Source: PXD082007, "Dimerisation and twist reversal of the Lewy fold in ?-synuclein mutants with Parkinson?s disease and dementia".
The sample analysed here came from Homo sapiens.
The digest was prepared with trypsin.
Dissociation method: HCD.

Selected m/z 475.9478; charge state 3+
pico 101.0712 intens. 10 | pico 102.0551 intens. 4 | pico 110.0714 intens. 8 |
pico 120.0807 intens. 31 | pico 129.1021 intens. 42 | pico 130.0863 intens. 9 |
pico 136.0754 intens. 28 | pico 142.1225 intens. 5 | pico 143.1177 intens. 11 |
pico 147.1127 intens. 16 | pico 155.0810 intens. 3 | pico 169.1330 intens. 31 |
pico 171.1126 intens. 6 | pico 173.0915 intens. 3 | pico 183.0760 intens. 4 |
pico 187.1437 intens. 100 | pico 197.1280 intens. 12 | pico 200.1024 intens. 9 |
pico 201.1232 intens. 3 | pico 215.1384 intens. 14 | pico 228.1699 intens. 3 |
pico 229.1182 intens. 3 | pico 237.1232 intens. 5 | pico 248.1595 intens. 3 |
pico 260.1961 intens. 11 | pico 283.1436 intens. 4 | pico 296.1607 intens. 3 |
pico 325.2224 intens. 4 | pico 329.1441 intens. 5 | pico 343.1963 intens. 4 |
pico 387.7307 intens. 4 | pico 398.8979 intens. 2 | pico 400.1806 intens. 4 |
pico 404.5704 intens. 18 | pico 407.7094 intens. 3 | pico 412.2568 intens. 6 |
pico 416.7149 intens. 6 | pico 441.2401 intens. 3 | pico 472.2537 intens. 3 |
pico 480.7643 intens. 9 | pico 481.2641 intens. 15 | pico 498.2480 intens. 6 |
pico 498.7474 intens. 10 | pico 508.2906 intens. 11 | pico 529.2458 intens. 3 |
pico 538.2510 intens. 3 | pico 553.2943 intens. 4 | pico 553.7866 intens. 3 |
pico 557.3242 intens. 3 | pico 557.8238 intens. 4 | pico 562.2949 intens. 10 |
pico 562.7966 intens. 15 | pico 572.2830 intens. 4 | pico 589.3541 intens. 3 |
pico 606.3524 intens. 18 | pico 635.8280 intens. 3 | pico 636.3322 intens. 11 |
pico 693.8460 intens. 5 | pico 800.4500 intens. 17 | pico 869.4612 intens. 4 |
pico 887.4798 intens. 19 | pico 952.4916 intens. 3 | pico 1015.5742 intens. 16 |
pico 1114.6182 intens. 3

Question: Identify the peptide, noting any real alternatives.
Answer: {"TIPVKSPNLSEIK": "confident"}

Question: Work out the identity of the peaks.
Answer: 102.0551 = Imm-E | 129.1021 = y1-H2O | 130.0863 = y1-NH3 | 147.1127 = y1 | 187.1437 = a2 | 197.1280 = b2-H2O | 201.1232 = LS internal | 215.1384 = b2 | 228.1699 = VK internal | 260.1961 = y2 | 325.2224 = PVK internal | 343.1963 = y6-H2O++ | 404.5704 = y11+++ | 412.2568 = PVKS internal | 508.2906 = y9++ | 557.8238 = y10++ | 589.3541 = y5 | 606.3524 = y11++ | 800.4500 = y7 | 887.4798 = y8 | 1015.5742 = y9